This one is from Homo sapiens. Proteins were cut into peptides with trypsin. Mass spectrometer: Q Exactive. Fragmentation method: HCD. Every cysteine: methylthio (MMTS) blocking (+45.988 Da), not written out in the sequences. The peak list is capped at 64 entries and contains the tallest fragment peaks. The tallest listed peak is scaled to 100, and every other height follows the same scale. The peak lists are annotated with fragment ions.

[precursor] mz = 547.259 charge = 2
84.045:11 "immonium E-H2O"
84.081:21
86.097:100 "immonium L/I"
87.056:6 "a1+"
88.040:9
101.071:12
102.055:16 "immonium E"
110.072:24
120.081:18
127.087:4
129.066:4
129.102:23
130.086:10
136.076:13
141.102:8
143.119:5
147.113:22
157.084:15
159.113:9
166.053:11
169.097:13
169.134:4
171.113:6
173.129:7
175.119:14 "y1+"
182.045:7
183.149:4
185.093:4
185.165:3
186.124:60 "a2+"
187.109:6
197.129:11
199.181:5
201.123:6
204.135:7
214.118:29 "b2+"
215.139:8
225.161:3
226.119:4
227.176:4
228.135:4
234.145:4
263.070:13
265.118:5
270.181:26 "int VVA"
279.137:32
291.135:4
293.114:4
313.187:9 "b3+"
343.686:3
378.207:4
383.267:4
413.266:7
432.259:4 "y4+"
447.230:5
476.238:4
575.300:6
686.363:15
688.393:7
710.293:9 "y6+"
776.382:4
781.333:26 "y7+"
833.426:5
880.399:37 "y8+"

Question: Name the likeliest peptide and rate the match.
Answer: NVVACESIGR - confident

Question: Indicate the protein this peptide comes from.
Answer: Large ribosomal subunit protein uL18m (MRPL18, Q9H0U6), residues 121 to 130.

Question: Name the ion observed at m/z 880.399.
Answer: m/z 880.399 = y8+; the last 8 residues (VACESIGR), charge 1+.

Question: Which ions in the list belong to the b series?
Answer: b2 and b3.